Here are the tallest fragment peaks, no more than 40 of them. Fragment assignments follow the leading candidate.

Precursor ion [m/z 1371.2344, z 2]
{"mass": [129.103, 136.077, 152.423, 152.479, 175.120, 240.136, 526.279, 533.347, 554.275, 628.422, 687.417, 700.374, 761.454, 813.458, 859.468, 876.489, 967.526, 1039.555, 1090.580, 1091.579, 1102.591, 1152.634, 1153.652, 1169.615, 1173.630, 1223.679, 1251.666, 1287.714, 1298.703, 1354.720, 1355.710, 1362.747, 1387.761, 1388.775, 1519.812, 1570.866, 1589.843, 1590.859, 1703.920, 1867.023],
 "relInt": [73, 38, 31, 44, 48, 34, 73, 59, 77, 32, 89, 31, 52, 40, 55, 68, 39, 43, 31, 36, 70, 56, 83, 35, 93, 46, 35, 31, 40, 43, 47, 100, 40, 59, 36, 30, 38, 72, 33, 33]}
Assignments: {"175.120": "y1", "687.417": "y6", "859.468": "y8", "1102.591": "y11", "1173.630": "y12", "1387.761": "y14", "1589.843": "y16", "533.347": "b4", "761.454": "b6", "876.489": "b7", "1039.555": "b8", "1152.634": "b9", "1223.679": "b10", "1354.720": "b11", "628.422": "b5-H2O", "136.077": "imm. Y", "1388.775": "y14 M+1", "1590.859": "y16 M+1"}
Best match: KLYKIDDYIAMTIAGSVGDAQSLIR, 99%
PTMs: none
Formula: C122H201N31O38S
Calculated monoisotopic mass: 2740.4470 Da
Bond coverage: 12 of 24
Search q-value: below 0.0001
Protein: Proteasome subunit beta (psmB, Q6LZD4)
Protein positions: 47-71
Precursor neutral mass: 2740.454 Da
Order not fixed by the main ion series: K1-K4, I5-D6, T12-I13, G15-V17, G18-D19, A20-I24

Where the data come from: The study covers Nitratidesulfovibrio vulgaris str. Hildenborough and Methanococcus maripaludis S2. Sample conditions: material: whole cells; medium: CCMA medium, anaerobic, 37 °C; time: stationary phase. The proteins were cleaved with trypsin. How were the spectra acquired? On Orbitrap Exploris 480, using HCD.